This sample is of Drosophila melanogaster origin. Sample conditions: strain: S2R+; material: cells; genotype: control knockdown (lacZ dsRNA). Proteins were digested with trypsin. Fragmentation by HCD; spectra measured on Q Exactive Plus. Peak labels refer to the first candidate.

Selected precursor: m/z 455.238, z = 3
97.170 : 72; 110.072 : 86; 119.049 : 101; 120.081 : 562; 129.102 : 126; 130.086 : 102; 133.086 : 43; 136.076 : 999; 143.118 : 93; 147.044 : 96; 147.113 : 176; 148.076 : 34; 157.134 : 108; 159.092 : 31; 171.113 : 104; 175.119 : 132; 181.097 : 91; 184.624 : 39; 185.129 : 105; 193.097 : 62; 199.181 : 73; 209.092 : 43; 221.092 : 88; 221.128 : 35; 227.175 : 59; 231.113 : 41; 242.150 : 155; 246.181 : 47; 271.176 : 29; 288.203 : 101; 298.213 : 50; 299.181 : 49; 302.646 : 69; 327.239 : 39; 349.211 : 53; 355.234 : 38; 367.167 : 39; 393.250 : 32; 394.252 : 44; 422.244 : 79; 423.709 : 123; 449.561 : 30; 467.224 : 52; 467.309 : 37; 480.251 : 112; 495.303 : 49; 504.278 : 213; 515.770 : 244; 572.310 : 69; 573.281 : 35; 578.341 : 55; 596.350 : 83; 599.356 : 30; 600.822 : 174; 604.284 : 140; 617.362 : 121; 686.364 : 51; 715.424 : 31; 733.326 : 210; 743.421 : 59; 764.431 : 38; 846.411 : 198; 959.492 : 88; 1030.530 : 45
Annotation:
y1 175.119
y3 467.224
y4 604.284
y4++ 302.646
y5 733.326
y5++ 367.167
y6 846.411
y6++ 423.709
y7 959.492
y7++ 480.251
y8 1030.530
y8++ 515.770
y9++ 572.310
y10++ 600.822
b2 221.092
a2 193.097
prec-NH3+++ 449.561
internal GL-CO 143.118
internal LA-CO 157.134
internal GL 171.113
internal LA 185.129
internal LL-CO 199.181
internal LL 227.175
internal GLA 242.150
internal LAL 298.213
internal GLAL 355.234
immonium H 110.072
immonium Y 136.076
Top hit: YGLALLEHYER
Match probability: 0.99
Modifications: none; Formula: C63H94N16O18; Explained intensity: 57%; Bond coverage: 9 of 10; Protein: Nucleolar pre-ribosomal-associated protein 1 (Dmel\CG12499, Q9VD07); Position in protein: 1520-1530; Species: Drosophila melanogaster; Order not fixed by the main ion series: Y9-E10